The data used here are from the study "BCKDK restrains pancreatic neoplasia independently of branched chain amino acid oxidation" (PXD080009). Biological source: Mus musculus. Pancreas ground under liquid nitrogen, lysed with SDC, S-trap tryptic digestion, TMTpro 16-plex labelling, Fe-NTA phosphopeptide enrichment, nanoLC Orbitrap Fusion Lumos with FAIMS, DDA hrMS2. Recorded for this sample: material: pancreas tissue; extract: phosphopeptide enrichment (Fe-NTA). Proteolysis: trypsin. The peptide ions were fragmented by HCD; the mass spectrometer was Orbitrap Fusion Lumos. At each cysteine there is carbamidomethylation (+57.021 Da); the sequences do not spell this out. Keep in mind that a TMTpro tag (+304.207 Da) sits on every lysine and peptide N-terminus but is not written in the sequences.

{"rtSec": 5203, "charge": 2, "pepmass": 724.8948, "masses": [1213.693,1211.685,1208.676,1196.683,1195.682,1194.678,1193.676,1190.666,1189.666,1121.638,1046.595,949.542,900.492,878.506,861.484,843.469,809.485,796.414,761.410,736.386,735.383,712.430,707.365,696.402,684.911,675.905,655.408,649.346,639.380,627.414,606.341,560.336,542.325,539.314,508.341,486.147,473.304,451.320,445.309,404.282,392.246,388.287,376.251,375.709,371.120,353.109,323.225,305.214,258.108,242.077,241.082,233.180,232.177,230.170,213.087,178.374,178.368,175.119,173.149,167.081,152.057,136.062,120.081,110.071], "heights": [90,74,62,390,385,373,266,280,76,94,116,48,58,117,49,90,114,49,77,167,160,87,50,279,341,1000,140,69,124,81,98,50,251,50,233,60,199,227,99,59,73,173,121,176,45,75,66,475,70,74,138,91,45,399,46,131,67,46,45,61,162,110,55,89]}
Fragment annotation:
451.320: y_1 +K
508.341: y_2 +G
639.380: y_3 +M
696.402: y_4 +G
809.485: y_5 +L
473.304: b_2 +PA
878.506: y_6-H3PO4
949.542: y_7-H3PO4
542.325: b_3-H3PO4
655.408: b_4-H3PO4
712.430: b_5-H3PO4
843.469: b_6-H3PO4
900.492: b_7-H3PO4
445.309: a_2
675.905: p-H3PO4++
305.214: intact tag
Match: PAS[Phospho]LGMGK, high
Mods: phosphorylation on S3
Chemical formula: C48[13C]14H108N11[15N]4O19PS
Precursor mass error: -0.3 ppm
Share of listed intensity explained: 37%
Bonds covered: 6 of 7
Protein: Specifically androgen-regulated gene protein (Sarg, Q8BI29)
Location: 535-542
Taxon: Mus musculus
Order not fixed by the main ion series: P1-A2